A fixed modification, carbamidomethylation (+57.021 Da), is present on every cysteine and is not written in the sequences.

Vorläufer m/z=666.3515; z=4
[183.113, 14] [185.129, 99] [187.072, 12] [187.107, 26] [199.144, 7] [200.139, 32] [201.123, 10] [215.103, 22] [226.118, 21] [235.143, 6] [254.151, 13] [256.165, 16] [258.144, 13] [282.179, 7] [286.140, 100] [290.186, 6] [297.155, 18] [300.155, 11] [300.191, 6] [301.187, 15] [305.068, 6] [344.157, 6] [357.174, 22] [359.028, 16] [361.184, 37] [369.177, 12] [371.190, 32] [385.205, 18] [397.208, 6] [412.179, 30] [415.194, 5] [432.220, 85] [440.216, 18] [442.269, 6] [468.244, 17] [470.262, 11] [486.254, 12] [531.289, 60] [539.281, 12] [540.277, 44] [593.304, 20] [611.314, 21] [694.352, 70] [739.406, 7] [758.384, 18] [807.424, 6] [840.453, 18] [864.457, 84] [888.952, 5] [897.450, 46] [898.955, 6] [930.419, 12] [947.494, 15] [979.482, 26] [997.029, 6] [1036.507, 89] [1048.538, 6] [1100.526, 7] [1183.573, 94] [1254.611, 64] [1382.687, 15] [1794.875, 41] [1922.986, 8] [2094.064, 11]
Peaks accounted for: 361.184 (y3 +GER), 432.220 (y4 +A), 531.289 (y5 +V), 694.352 (y6 +Y), 864.457 (y8 +GL), 979.482 (y9 +D), 1036.507 (y10 +G), 1183.573 (y11 +F), 1254.611 (y12 +A), 897.450 (y18^2), 2094.064 (y21 +TAK), 185.129 (b2 +AI), 256.165 (b3 +A), 371.190 (b4 +D), 470.262 (b5 +V), 344.157 (y3-NH3), 415.194 (y4-NH3), 442.269 (a5), 183.113 (internal VT-H2O), 187.072 (internal AD), 187.107 (internal DV-CO), 199.144 (internal VV), 200.139 (internal AK), 201.123 (internal VT), 215.103 (internal DV), 226.118 (internal PGA), 282.179 (internal VVT-H2O), 286.140 (internal ADV), 297.155 (internal PGAA), 300.155 (internal IAD), 300.191 (internal VVT), 301.187 (internal TAK), 357.174 (internal VAGE), 385.205 (internal ADVV), 412.179 (internal PGAAD), 540.277 (internal PGAADK)
First choice: AIADVVTAKPGAADKAFGDGLYVAGER
Estimated confidence: very strong
Formula: C118H188N32O38 | Theoretical neutral mass: 2661.3762 Da | Bonds covered: 15 of 26 | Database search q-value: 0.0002 | From protein: Profilin (BJF96_g202, A0A444S5Q3) | Residues: 46-72 | Protein's organism: Verticillium dahliae | Observed mass: 2661.377 Da

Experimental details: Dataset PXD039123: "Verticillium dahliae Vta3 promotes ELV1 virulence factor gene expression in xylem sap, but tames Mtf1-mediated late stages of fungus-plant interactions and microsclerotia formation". The sample was obtained from Verticillium dahliae JR2. Mycelium grown 5 days in potato dextrose medium; protein extraction, GFP-Trap agarose pull-down, chloroform-methanol extraction, trypsin digest with RapiGest, StageTip cleanup; nanoLC-MS/MS on Q Exactive HF (HCD), MaxQuant/Perseus label-free analysis. The sample: strain: JR2; material: mycelium; medium: potato dextrose medium; time: 5 days growth; extract: GFP-Trap pull-down eluate. Digestion of the proteins employed trypsin. Measured on Q Exactive HF. Fragment peaks have been charge-reduced to 1+ wherever their charge could be determined.